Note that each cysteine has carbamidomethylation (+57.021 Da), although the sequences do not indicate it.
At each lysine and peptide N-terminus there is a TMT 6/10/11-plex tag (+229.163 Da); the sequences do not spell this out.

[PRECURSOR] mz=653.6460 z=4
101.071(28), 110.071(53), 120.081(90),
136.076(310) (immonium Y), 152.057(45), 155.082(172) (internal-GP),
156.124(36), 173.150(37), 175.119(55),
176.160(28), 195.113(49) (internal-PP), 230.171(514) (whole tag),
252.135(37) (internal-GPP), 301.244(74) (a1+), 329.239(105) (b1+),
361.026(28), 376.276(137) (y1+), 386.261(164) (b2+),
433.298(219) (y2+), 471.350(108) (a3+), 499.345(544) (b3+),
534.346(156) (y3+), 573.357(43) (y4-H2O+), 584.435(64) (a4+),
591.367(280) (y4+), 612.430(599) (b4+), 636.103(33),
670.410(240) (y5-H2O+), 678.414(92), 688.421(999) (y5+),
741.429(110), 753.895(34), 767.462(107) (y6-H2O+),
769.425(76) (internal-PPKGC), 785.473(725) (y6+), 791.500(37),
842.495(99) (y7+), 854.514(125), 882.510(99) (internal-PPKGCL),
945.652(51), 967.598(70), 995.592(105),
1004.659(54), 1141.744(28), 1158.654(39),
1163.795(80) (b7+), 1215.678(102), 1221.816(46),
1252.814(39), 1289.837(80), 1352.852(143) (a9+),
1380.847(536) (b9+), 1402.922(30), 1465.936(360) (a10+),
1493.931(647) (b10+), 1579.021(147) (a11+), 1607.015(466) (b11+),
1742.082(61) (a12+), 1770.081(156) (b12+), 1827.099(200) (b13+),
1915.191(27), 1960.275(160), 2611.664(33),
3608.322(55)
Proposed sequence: VGIIPPKGCLLYGPPGTGK [0.99]
Modified residues: only the fixed ones
Elemental formula: C113[13C]12H206N25[15N]3O29S
Calculated monoisotopic mass: 2610.5540 Da
Precursor error: +0.3 ppm
Matched intensity: 83%
Bond coverage: 15 of 18
Protein match: 26S proteasome regulatory subunit 10B (PSMC6, P62333)
Position in protein: 162-180
Precursor neutral mass: 2610.555 Da
Residues the ladder does not order: P5-K7, G8-C9

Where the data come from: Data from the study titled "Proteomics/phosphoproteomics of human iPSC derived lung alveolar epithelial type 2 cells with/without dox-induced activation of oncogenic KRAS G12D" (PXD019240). The sample derives from Homo sapiens. Experimental condition: strain: iPSC line with NKX2-1 GFP and SFTPC tdTomato reporters; material: iPSC-derived alveolar epithelial type 2 cells; genotype: doxycycline-inducible KRAS G12D in AAVS1; extract: phosphopeptide enrichment; tmt mix: doxycycline vs vehicle. Digested with trypsin. Mass spectrometer used: Q Exactive HF-X. Processing: isotope clusters collapsed and converted to charge 1; other peaks left as measured.